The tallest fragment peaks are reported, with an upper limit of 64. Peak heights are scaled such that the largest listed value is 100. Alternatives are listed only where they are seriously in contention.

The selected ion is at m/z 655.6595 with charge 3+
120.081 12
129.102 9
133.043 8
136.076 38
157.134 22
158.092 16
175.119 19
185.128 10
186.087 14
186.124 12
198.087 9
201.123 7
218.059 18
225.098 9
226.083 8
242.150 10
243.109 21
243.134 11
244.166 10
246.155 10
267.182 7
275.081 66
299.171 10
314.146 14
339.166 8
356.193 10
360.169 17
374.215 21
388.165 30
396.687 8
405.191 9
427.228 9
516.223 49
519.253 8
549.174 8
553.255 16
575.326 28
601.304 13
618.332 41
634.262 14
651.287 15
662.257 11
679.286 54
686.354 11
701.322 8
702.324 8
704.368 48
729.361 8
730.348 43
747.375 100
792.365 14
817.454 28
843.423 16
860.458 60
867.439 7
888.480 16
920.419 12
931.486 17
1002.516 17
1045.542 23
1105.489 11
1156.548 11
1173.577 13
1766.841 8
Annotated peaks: a1 (133.043); Imm-Y (136.076); internal AI-CO (157.134); y1-NH3 (158.092); y1 (175.119); internal AI (185.128); internal NA (186.087); b2 (218.059); internal IQ (242.150); internal QN (243.109); internal IE (243.134); y2 (246.155); b3 (275.081); internal GIQ (299.171); internal QNA (314.146); internal LQN (356.193); a4 (360.169); y3 (374.215); b4 (388.165); internal LQNA (427.228); b5 (516.223); internal YLQN (519.253); y5-NH3 (601.304); y5 (618.332); a6 (651.287); b6-NH3 (662.257); b6 (679.286); y6-H2O (729.361); y6-NH3 (730.348); y6 (747.375); b7 (792.365); y7-NH3 (843.423); y7 (860.458); b8 (920.419); y8 (931.486); y9 (1045.542)
Peptide: C(cam)GGIQYLQNAIESR(cit)QAR
ID confidence: firm
Alternatives: n/a
Modifications: carbamidomethylation on C1 and citrullination on R14
Calculated mass: 1963.9534 Da
Mass error: +1.7 ppm
Protein: Unconventional myosin-VI (MYO6, Q9UM54)
Position in protein: 1265-1281
Species: Homo sapiens
Measured neutral mass: 1963.957 Da

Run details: In terms of species, the sample is from Homo sapiens. Sample conditions: clinical group: histologically normal; time: adult; material: retina; extract: basic reversed-phase peptide fractionation; method: basic reversed-phase fractionation, LTQ Orbitrap Elite; fraction: 16. The proteins had been digested by trypsin. The method of fragmentation was HCD.